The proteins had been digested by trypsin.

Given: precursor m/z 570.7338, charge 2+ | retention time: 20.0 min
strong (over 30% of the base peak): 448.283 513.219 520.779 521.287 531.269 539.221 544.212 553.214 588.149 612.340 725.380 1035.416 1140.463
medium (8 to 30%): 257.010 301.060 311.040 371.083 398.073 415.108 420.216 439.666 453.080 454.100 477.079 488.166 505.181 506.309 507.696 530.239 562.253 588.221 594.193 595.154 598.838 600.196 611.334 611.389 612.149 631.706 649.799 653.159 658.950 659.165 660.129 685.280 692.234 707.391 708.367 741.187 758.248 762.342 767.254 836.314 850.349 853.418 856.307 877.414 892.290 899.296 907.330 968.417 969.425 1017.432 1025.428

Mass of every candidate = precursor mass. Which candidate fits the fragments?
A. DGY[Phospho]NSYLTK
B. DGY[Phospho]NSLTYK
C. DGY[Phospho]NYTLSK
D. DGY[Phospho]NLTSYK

C
The number of matched b and y ions is 5 for A, 5 for B, 7 for C and 5 for D.

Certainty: 99%
Annotation:
448.28	y4
611.33	y5
725.38	y6
968.42	y7
1025.43	y8
513.22	y8++
907.33	b7
708.37	y6-NH3
398.07	b3-H2O
1140.46	prec
969.43	y7 13C